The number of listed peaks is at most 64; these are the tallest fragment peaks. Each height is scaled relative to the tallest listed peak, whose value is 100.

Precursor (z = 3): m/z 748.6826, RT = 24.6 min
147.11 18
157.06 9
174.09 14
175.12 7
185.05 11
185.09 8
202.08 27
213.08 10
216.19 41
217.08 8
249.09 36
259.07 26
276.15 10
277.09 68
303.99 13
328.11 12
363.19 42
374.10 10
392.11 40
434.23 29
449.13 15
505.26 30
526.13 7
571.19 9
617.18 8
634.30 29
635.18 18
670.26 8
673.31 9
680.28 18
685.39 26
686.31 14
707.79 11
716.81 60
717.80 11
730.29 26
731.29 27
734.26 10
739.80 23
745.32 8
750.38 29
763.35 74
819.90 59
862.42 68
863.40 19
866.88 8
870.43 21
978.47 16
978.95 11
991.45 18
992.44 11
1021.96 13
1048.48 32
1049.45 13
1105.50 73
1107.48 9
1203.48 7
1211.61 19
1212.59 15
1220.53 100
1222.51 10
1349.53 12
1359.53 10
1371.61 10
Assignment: NSSSETPAVC[Carbamidomethyl]PQNTENQRPK [very likely, 90%]
Modifications: carbamidomethylation on C10
Share of listed intensity explained: 14%
Bond coverage: 6 of 19
Source protein: WD repeat and HMG-box DNA-binding protein 1 (WDHD1, E1B7F5)
Location: 999-1018
Organism: Bos taurus
Neutral mass: 2243.026 Da
Matched peaks:
  147.11 y1
  174.09 a2
  185.05 b2-NH3
  202.08 b2
  819.90 y14 2+
  870.43 y15 2+
  978.47 y17 2+
  1049.45 b19 2+
  1211.61 y10
Probable second peptide in the scan: M[Oxidation]EDGGEVEEAASEK, 2+, precursor 748.81. Ions: b2 277.09, y3 363.19, b3 392.11, y4 434.23, y5 505.26, y6 634.30, y7 763.35, y8 862.42, y9 991.45, y10 1048.48, y11 1105.50, y12 1220.53

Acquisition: The sample originates from Bos taurus. Sample details: material: testes parenchyma. The digestion used trypsin. Data were collected with HCD fragmentation on Q Exactive.